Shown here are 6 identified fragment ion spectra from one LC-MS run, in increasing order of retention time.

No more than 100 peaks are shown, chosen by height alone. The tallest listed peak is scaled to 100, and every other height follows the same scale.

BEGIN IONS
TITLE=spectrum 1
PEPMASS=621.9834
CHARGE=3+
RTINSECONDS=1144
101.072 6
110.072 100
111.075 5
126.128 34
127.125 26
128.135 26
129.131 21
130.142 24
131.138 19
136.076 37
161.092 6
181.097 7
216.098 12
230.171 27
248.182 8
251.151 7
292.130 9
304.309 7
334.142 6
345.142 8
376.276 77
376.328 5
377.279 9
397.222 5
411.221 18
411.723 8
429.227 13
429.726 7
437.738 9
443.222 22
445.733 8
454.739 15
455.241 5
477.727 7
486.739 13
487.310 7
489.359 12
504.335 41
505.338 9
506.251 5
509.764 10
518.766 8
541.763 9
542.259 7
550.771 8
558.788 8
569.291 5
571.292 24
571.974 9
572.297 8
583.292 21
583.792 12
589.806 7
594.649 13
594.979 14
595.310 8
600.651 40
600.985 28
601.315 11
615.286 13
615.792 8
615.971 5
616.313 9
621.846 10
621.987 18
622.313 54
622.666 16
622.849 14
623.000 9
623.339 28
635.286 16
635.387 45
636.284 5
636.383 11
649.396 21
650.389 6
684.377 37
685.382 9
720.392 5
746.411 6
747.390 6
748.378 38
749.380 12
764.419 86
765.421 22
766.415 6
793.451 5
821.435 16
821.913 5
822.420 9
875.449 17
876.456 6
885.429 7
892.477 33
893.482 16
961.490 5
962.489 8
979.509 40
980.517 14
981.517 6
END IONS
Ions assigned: immonium Q at 101.072, immonium H at 110.072, immonium H isotope at 111.075, tag reporter at 126.128, tag reporter at 127.125, tag reporter at 128.135, tag reporter at 129.131, tag reporter at 130.142, tag reporter at 131.138, int(SQ) at 216.098, whole tag at 230.171, int(LH) at 251.151, int(SQE) at 345.142, y1 at 376.276, y1 isotope at 377.279, y5-H2O(2+) at 437.738, b5(2+) at 443.222, b6-H2O(2+) at 477.727, b6(2+) at 486.739, y2-NH3 at 487.310, y2 at 504.335, y2 isotope at 505.338, b2 at 506.251, b7-H2O(2+) at 541.763, b7(2+) at 550.771, y7(2+) at 558.788, b3-CH4SO at 571.292, b3-CH4SO isotope at 572.297, prec-CH4SO(3+) at 600.651, prec-CH4SO(3+) isotope at 600.985, prec-CH4SO(3+) 2nd isotope at 601.315, b8(2+) at 615.286, b8(2+) isotope at 615.792, prec-NH3(3+) at 616.313, prec(3+) at 621.987, b3 at 635.286, b3 isotope at 636.284, b4-CH4SO at 684.377, b4-CH4SO isotope at 685.382, y4-H2O at 746.411, y4-NH3 at 747.390, b4 at 748.378, b4 isotope at 749.380, y4 at 764.419, y4 isotope at 765.421, b5-CH4SO at 821.435, y5-NH3 at 875.449, y5-NH3 isotope at 876.456, b5 at 885.429, y5 at 892.477, y5 isotope at 893.482, y6-H2O at 961.490, y6-NH3 at 962.489, y6 at 979.509, y6 isotope at 980.517, y6 2nd isotope at 981.517
Leading candidate: [TMT6plex]-M[Oxidation]EELHSQEMQK[TMT6plex]
Est. probability: 99%
Mods: a TMT 6/10/11-plex tag on the N-terminus, oxidation on M1 and a TMT 6/10/11-plex tag on K11; Share of listed intensity explained: 67%; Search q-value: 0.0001; Order taken from the database: M1-E2

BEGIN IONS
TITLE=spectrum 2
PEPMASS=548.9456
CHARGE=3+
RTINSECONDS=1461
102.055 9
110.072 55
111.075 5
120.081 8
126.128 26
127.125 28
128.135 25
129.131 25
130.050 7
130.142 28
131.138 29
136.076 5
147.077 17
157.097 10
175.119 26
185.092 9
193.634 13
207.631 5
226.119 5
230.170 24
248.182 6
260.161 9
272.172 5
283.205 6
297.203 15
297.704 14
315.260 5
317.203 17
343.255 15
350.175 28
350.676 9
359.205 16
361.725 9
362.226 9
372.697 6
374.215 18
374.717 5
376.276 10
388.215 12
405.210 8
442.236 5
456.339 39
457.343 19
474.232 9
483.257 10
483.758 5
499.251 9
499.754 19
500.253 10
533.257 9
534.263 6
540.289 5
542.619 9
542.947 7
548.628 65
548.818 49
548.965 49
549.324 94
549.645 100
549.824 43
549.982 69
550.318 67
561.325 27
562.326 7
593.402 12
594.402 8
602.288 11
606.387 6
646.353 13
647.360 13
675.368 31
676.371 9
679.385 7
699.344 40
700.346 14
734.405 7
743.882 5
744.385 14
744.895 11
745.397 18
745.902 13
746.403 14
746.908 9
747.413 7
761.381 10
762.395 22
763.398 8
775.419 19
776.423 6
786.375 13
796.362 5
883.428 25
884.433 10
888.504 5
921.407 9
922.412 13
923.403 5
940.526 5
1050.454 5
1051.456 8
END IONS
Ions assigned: immonium F at 120.081, tag reporter at 126.128, tag reporter at 127.125, tag reporter at 128.135, tag reporter at 129.131, tag reporter at 130.142, tag reporter at 131.138, y1 at 175.119, whole tag at 230.170, y2 at 272.172, b1 at 317.203, y6(2+) at 350.175, y6(2+) isotope at 350.676, y3 at 359.205, y4 at 474.232, b3 at 561.325, b3 isotope at 562.326, y5 at 602.288, b4 at 675.368, b4 isotope at 676.371, y6 at 699.344, y6 isotope at 700.346, a5 at 734.405, b5-H2O at 744.385, b5 at 762.395, b5 isotope at 763.398, y7 at 786.375, y8 at 883.428, y8 isotope at 884.433
Leading candidate: [TMT6plex]-SPFNSPSPQDSPR
Est. probability: 99%
Mods: a TMT 6/10/11-plex tag on the N-terminus; Share of listed intensity explained: 31%; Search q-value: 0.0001; Protein: Nuclear factor 1 (Nfic, A0A8I5Y8C6); Order taken from the database: P2-F3

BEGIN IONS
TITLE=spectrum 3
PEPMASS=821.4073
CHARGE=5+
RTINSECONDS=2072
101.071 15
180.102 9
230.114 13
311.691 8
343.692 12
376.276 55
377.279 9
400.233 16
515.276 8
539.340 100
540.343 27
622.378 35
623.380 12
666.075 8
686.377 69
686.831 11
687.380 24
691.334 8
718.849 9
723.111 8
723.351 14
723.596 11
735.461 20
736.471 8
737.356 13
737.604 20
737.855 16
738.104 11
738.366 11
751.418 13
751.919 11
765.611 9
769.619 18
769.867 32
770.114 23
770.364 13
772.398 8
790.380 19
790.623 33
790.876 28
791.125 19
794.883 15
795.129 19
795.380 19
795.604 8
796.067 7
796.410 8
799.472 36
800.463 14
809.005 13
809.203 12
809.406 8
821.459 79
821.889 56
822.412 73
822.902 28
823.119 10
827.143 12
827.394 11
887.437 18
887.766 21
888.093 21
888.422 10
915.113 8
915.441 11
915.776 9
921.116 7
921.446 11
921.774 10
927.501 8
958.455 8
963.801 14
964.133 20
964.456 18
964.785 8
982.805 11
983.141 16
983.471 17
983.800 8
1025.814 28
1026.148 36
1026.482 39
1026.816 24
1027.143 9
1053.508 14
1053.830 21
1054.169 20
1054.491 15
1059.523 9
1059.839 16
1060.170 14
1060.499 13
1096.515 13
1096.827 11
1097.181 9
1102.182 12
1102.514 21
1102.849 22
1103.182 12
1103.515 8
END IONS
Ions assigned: immonium Q at 101.071, y3-CH4SO(2+) at 311.691, y3(2+) at 343.692, y1 at 376.276, y1 isotope at 377.279, y4(2+) at 400.233, b7(2+) at 515.276, y2 at 539.340, y2 isotope at 540.343, y3-CH4SO at 622.378, y3-CH4SO isotope at 623.380, y3 at 686.377, y3 isotope at 687.380, y4-CH4SO at 735.461, y4-CH4SO isotope at 736.471, b9(2+) at 751.418, b9(2+) isotope at 751.919, y4 at 799.472, b18(3+) at 887.437, b18(3+) isotope at 887.766, b18(3+) 2nd isotope at 888.093, b18(3+) 3rd isotope at 888.422, b19(3+) at 921.116, b19(3+) isotope at 921.446, b19(3+) 2nd isotope at 921.774, y5 at 927.501, b20(3+) at 963.801, b20(3+) isotope at 964.133, b21(3+) at 982.805, b21(3+) isotope at 983.141, b21(3+) 2nd isotope at 983.471, b21(3+) 3rd isotope at 983.800, b22(3+) at 1025.814, b22(3+) isotope at 1026.148, b22(3+) 2nd isotope at 1026.482, b22(3+) 3rd isotope at 1026.816, b24(3+) at 1102.182, b24(3+) isotope at 1102.514, b24(3+) 2nd isotope at 1102.849, b24(3+) 3rd isotope at 1103.182
Leading candidate: [TMT6plex]-VRPAC[Carbamidomethyl]TDK[TMT6plex]DYFYTHTAC[Carbamidomethyl]DTQGETQLM[Oxidation]YK[TMT6plex]
Est. probability: 99%
Mods: a TMT 6/10/11-plex tag on the N-terminus, carbamidomethylation on C5, a TMT 6/10/11-plex tag on K8, carbamidomethylation on C17, oxidation on M26 and a TMT 6/10/11-plex tag on K28; Share of listed intensity explained: 47%; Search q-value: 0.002; Protein: Endosome/lysosome-associated apoptosis and autophagy regulator 1 (Elapor1, B2RYC5); Order taken from the database: V1-D7, K8-D9, Y10-D18

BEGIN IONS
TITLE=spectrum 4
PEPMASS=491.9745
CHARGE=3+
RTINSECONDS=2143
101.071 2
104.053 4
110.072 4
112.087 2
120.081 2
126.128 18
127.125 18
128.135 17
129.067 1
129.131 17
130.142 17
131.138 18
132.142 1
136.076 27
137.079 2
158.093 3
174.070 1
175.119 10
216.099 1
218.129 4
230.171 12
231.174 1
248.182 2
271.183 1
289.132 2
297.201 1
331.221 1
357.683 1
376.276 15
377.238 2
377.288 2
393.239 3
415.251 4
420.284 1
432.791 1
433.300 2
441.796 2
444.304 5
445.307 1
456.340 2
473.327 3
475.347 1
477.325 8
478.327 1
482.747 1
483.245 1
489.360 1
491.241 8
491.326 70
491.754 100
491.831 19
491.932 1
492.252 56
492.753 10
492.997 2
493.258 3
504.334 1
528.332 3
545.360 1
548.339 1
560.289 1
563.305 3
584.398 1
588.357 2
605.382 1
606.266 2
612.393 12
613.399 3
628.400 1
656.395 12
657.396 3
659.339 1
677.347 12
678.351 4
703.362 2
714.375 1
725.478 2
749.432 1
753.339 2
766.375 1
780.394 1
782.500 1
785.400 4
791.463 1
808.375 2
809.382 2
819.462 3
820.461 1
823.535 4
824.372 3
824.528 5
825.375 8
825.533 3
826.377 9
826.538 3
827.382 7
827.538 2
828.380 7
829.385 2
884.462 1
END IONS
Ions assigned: immonium Q at 101.071, tag reporter at 126.128, tag reporter at 127.125, tag reporter at 128.135, tag reporter at 129.131, tag reporter at 130.142, tag reporter at 131.138, tag reporter isotope at 132.142, whole tag at 230.171, whole tag isotope at 231.174, b1 at 331.221, y1 at 376.276, b2 at 444.304, b2 isotope at 445.307, y2 at 477.325, y2 isotope at 478.327, a4 at 584.398, y3-NH3 at 588.357, y3 at 605.382, b4 at 612.393, b4 isotope at 613.399, b5 at 725.478, y5 at 749.432, b6 at 782.500
Leading candidate: [TMT6plex]-TLPALGSQTK[TMT6plex]
Est. probability: 99%
Mods: a TMT 6/10/11-plex tag on the N-terminus and a TMT 6/10/11-plex tag on K10; Share of listed intensity explained: 27%; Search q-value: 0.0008; Protein: Dual specificity protein phosphatase 12 (Dusp12, Q9JIM4); Order taken from the database: P3-A4

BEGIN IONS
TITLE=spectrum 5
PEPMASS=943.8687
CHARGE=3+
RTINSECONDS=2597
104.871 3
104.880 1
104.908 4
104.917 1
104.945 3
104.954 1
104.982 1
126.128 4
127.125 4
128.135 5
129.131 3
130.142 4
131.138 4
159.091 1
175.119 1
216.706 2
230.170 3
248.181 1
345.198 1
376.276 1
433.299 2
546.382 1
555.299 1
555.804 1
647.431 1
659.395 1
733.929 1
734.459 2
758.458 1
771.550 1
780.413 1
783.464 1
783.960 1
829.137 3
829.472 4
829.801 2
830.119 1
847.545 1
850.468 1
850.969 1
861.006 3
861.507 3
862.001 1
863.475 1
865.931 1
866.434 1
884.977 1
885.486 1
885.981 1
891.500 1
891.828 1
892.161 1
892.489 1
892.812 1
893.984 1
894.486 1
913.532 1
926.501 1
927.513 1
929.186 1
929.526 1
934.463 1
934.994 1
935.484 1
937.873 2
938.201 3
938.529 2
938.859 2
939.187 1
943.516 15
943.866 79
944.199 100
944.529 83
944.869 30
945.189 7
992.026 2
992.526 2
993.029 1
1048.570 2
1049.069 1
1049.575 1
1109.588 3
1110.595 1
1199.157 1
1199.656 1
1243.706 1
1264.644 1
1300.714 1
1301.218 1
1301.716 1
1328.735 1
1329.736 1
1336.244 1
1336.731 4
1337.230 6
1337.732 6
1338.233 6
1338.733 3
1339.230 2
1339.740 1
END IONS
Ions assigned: tag reporter at 126.128, tag reporter at 127.125, tag reporter at 128.135, tag reporter at 129.131, tag reporter at 130.142, tag reporter at 131.138, whole tag at 230.170, b1 at 345.198, y1 at 376.276, y2 at 433.299, y3 at 546.382, b5(2+) at 555.299, b5(2+) isotope at 555.804, y4 at 647.431, b6(2+) at 733.929, y5 at 734.459, b7(2+) at 783.464, b7(2+) isotope at 783.960, y15(3+) at 829.137, y15(3+) isotope at 829.472, y15(3+) 2nd isotope at 829.801, y6 at 847.545, y11(2+) at 861.006, y11(2+) isotope at 861.507, y11(2+) 2nd isotope at 862.001, b8(2+) at 863.475, prec-H2O(3+) at 937.873, prec-H2O(3+) isotope at 938.201, prec-H2O(3+) 2nd isotope at 938.529, prec-H2O(3+) 3rd isotope at 938.859, prec(3+) at 943.866, prec(3+) isotope at 944.199, prec(3+) 2nd isotope at 944.529, prec(3+) 3rd isotope at 944.869, b10(2+) at 992.026, b10(2+) isotope at 992.526, b10(2+) 2nd isotope at 993.029, b11(2+) at 1048.570, b11(2+) isotope at 1049.069, b11(2+) 2nd isotope at 1049.575, b5 at 1109.588, b5 isotope at 1110.595, b14(2+) at 1199.157, b14(2+) isotope at 1199.656
Leading candidate: [TMT6plex]-DYEK[TMT6plex]DK[TMT6plex]VC[Carbamidomethyl]QELSTLGK[TMT6plex]
Est. probability: 99%
Mods: a TMT 6/10/11-plex tag on the N-terminus, a TMT 6/10/11-plex tag on K4, a TMT 6/10/11-plex tag on K6, carbamidomethylation on C8 and a TMT 6/10/11-plex tag on K16; Share of listed intensity explained: 79%; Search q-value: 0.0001; Protein: Vitamin D-binding protein (Gc, P04276); Order taken from the database: Y2-D5, Q9-E10

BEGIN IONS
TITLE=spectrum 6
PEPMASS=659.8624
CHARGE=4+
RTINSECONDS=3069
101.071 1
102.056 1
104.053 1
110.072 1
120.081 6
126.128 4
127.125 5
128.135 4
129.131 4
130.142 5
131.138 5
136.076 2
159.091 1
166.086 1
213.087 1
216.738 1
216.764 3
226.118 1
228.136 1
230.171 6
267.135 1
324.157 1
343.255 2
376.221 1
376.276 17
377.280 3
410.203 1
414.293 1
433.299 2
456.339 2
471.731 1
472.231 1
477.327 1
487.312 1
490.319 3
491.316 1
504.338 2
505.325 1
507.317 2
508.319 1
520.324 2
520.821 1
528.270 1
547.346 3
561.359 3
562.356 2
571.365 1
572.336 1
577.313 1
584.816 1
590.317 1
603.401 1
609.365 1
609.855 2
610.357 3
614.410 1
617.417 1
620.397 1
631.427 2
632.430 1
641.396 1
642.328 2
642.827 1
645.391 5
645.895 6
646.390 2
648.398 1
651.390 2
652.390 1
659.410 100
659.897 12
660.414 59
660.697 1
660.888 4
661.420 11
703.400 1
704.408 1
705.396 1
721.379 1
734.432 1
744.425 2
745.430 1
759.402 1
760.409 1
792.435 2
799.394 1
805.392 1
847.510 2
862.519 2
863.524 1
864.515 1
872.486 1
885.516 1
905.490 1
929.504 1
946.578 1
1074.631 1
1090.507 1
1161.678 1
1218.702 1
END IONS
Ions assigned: immonium Q at 101.071, immonium E at 102.056, immonium M at 104.053, immonium H at 110.072, tag reporter at 126.128, tag reporter at 127.125, tag reporter at 128.135, tag reporter at 129.131, tag reporter at 130.142, tag reporter at 131.138, immonium W at 159.091, whole tag at 230.171, int(PPE) at 324.157, y1 at 376.276, y1 isotope at 377.280, b6(2+) at 471.731, b6(2+) isotope at 472.231, y2-NH3 at 487.312, y2 at 504.338, y7(2+) at 520.324, y7(2+) isotope at 520.821, b7(2+) at 528.270, b8(2+) at 584.816, y3 at 617.417, b9(2+) at 642.328, b9(2+) isotope at 642.827, b11(2+) at 799.394, b5 at 805.392
Leading candidate: [TMT6plex]-TMDIDHILDWQPPEVIQK[TMT6plex]
Est. probability: 99%
Mods: a TMT 6/10/11-plex tag on the N-terminus and a TMT 6/10/11-plex tag on K18; Share of listed intensity explained: 21%; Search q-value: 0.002; Order taken from the database: T1-D5, W10-Q11, P12-V15

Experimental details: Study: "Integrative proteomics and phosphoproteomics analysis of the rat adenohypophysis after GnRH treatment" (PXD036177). Species: Rattus norvegicus. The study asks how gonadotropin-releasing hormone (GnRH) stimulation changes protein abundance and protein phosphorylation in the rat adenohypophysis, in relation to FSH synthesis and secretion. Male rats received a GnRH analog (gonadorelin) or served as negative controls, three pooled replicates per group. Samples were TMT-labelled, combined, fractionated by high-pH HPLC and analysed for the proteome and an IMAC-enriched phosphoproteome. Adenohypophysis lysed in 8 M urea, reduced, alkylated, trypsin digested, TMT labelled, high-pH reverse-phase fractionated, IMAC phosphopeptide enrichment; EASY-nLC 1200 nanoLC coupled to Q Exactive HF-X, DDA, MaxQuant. Conditions of this sample: material: adenohypophysis; multiplexed conditions: negative control and GnRH (gonadorelin) treated. Enzyme used for proteolysis: trypsin. Fragment ions were generated by HCD.